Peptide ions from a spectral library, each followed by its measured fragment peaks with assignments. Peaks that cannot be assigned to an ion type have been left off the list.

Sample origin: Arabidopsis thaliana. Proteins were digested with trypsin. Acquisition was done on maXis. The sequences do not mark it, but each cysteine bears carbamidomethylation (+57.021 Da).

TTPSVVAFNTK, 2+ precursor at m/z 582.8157
{"mz": 679.377, "i": 10000} y6
{"mz": 580.308, "i": 9443} y5
{"mz": 865.477, "i": 9243} y8
{"mz": 509.271, "i": 6455} y4
{"mz": 778.445, "i": 5293} y7
{"mz": 362.203, "i": 4651} y3
{"mz": 962.528, "i": 4072} y9
{"mz": 266.149, "i": 3381} int PSV-H2O
{"mz": 284.160, "i": 2312} int PSV
{"mz": 345.175, "i": 1960} y3-NH3
{"mz": 481.768, "i": 1667} y9++
{"mz": 248.159, "i": 1450} y2
{"mz": 847.471, "i": 1321} y8-H2O
{"mz": 945.510, "i": 1218} y9-NH3
{"mz": 662.353, "i": 1086} y6-NH3
{"mz": 1164.624, "i": 995} parent
{"mz": 383.229, "i": 984} int PSVV
{"mz": 454.266, "i": 950} int PSVVA
{"mz": 357.212, "i": 945} int SVVA
{"mz": 563.278, "i": 906} y5-NH3
{"mz": 434.204, "i": 773} int AFNT
{"mz": 492.242, "i": 704} y4-NH3
{"mz": 562.292, "i": 631} y5-H2O
{"mz": 491.260, "i": 617} y4-H2O
{"mz": 333.155, "i": 593} int AFN
{"mz": 601.333, "i": 593} int PSVVAF
Estimated confidence: 99%